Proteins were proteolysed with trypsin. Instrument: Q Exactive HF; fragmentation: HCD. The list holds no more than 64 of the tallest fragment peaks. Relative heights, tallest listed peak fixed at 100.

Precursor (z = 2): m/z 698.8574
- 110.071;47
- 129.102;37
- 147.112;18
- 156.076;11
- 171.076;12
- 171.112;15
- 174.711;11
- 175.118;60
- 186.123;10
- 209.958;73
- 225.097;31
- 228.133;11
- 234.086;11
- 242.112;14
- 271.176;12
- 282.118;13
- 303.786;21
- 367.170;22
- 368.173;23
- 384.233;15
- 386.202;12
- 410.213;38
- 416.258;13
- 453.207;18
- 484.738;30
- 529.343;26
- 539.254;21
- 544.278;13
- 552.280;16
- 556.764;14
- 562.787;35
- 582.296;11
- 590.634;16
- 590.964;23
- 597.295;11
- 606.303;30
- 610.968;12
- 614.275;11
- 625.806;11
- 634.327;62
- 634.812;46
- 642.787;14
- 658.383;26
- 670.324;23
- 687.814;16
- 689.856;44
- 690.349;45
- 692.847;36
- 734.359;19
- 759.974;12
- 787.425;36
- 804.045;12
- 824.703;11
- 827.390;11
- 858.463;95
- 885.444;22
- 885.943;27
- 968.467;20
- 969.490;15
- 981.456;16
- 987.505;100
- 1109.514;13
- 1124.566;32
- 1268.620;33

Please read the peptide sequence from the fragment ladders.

The precursor ion at m/z 698.8574 carries charge 2+, so its neutral mass is 1395.700 Da.

The y ions, taken from the C-terminus, build up from water plus a proton (19.018):
y1 175.118: +156.100 = R
y3 416.258: +241.140 = a gap (could be L/I + Q, in either order)
y4 529.343: +113.085 = L/I
y5 658.383: +129.040 = E
y6 787.425: +129.042 = E
y7 858.463: +71.038 = A
y8 987.505: +129.042 = E
y9 1124.566: +137.061 = H
y11 1268.620: +144.054 = a gap (could be G + S, in either order)
Step from the last y ion to MH+: 128.09 = K

From a start of one proton (1.007), the b ions read from the N-terminal end:
b2 186.123: +185.116 = a gap (could be G + K, in either order)
b4 410.213: +224.090 = a gap (could be H + S, in either order)
b5 539.254: +129.041 = E
b 981.456: +442.202 = a gap (residues unknown)
b 1109.514: +128.058 = Q
Mass difference, last b ion to MH+ minus H2O: 269.18 = a gap (could be L/I + R, in either order)

Joining the ladders at b 186.123 and y 1268.620: 57.03 = G
Joining the ladders at b 186.123 and y 1124.566: 87.03 = S
Joining the ladders at b 1109.514 and y 175.118: 113.08 = L/I

Peptide: KGSHEAEEIQIR | calculated mass: 1395.711 Da. Telling L from I takes more than these masses.

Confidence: 99%
Fragment annotation: [(175.118, "y1"), (416.258, "y3"), (529.343, "y4"), (658.383, "y5"), (787.425, "y6"), (858.463, "y7"), (987.505, "y8"), (1124.566, "y9"), (562.787, "y9^2"), (606.303, "y10^2"), (1268.620, "y11"), (634.812, "y11^2"), (186.123, "b2"), (410.213, "b4"), (539.254, "b5"), (981.456, "b9"), (1109.514, "b10"), (271.176, "y2-NH3"), (969.490, "y8-H2O"), (597.295, "y10-H2O^2"), (625.806, "y11-H2O^2"), (689.856, "precursor-H2O^2"), (690.349, "precursor-NH3^2"), (225.097, "SH internal"), (282.118, "GSH internal"), (110.071, "immonium H")]